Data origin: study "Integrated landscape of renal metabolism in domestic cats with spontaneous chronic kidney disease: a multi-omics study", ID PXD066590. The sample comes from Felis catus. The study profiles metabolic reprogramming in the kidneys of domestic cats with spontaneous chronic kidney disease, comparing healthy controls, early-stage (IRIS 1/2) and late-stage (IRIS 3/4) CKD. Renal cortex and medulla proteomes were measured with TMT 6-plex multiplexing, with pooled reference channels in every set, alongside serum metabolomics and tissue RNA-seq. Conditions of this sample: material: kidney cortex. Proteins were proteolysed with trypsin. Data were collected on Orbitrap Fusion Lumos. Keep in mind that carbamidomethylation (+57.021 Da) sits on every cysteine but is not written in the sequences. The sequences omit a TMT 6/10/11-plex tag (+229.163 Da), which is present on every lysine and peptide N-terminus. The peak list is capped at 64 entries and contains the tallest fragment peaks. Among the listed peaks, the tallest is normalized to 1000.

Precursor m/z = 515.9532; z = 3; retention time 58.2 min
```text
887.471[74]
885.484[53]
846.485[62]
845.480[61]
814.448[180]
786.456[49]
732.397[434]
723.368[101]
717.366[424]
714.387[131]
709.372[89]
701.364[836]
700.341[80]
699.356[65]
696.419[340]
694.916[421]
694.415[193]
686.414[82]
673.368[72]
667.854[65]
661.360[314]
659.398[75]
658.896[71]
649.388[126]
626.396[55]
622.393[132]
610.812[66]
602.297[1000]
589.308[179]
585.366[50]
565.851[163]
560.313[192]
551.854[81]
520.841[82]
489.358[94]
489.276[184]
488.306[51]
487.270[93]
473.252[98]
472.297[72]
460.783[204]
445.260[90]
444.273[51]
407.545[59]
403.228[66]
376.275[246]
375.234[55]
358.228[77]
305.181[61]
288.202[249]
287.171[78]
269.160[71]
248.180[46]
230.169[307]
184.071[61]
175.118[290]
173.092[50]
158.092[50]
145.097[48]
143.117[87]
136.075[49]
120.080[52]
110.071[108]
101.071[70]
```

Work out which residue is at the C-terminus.
Arginine, i.e. R.

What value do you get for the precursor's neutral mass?
The expression (m/z − 1.00728) × 3 evaluates to 1544.838 Da.

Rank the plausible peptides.
#1 QEDVIATANLSR, secure

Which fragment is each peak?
{"602.297": "b3", "701.364": "b4", "732.397": "y7", "661.360": "y6", "230.169": "whole tag", "175.118": "y1", "560.313": "y5", "489.276": "y4", "814.448": "b5", "714.387": "y7-H2O", "487.270": "b2", "358.228": "b1", "673.368": "a4", "101.071": "Imm-Q", "846.485": "y8 isotope", "845.480": "y8", "375.234": "y3", "885.484": "b6", "173.092": "internal AT", "158.092": "y1-NH3", "786.456": "a5", "145.097": "internal AT-CO"}

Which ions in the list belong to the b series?
b1, b2, b3, b4, b5 and b6.

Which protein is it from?
Talin 1 (TLN1, A0ABI7X3Y4), residues 2215 to 2226; it is shared, with other genes numbering 1.